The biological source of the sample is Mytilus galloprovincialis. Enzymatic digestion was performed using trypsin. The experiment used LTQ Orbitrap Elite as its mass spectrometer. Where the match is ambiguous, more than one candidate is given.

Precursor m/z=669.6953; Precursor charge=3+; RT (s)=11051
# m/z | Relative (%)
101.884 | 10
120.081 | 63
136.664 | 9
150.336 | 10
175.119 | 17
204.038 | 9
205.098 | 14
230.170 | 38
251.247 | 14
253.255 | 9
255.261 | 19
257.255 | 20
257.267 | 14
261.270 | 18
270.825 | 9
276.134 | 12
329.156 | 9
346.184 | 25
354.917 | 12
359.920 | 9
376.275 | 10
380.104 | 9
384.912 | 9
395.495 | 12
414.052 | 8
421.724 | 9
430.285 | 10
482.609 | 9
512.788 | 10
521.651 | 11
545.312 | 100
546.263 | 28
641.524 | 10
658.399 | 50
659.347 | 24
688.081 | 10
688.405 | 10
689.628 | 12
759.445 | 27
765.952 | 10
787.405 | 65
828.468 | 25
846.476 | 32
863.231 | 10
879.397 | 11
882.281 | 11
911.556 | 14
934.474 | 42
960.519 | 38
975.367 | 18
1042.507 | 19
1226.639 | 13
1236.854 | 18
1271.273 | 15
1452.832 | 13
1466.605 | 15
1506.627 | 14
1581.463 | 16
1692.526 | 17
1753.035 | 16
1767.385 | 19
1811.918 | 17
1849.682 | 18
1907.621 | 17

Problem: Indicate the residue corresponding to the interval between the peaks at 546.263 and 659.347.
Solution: The observed gap, 113.084, agrees with the residue mass of leucine or isoleucine (L/I), 113.084.

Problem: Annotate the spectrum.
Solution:
175.119 y1+
346.184 y3+
546.263 y5+
659.347 y6+
787.405 y8+
934.474 y9+
430.285 b2+
545.312 b3+
658.399 b4+
759.445 b5+
846.476 b6+
960.519 b7+
329.156 y3-NH3+
828.468 b6-H2O+
205.098 int. FG
276.134 int. FGA
120.081 imm. F
230.170 whole tag

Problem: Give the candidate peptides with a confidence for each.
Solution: (tmt)-LSDLTSNLFGALAENGR
Assignment confidence: 99%